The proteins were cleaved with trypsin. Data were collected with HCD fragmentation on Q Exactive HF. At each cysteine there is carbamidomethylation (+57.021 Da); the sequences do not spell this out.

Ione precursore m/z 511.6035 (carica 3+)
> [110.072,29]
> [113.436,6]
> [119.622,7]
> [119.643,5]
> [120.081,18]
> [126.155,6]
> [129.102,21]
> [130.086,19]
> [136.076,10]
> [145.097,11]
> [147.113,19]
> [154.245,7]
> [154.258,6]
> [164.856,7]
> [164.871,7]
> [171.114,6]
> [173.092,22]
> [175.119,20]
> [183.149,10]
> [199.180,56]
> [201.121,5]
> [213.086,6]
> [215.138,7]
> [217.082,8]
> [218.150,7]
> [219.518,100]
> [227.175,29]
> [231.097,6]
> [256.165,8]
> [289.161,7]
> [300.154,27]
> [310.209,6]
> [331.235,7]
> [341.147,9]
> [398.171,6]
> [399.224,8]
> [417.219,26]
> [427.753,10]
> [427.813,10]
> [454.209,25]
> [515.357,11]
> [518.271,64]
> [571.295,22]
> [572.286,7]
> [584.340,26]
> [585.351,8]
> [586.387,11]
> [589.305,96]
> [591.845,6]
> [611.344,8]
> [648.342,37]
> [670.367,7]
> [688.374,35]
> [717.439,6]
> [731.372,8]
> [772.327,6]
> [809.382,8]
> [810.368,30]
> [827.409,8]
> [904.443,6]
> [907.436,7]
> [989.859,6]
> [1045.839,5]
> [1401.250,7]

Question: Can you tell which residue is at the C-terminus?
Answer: That is arginine (R).

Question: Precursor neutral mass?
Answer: From (m/z − 1.00728) × 3 we get 1531.789 Da.

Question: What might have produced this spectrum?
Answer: LLTATESEVATQNR (99%)

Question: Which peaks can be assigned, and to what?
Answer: y5 (589.31), y4 (518.27), a2 (199.18), y6 (688.37), b2 (227.18), int. EVA (300.15), y3 (417.22), y5-H2O (571.30), y1 (175.12), b6-H2O (611.34), b8-H2O (827.41), y6-H2O (670.37), y2 (289.16), y8 (904.44), b3-H2O (310.21)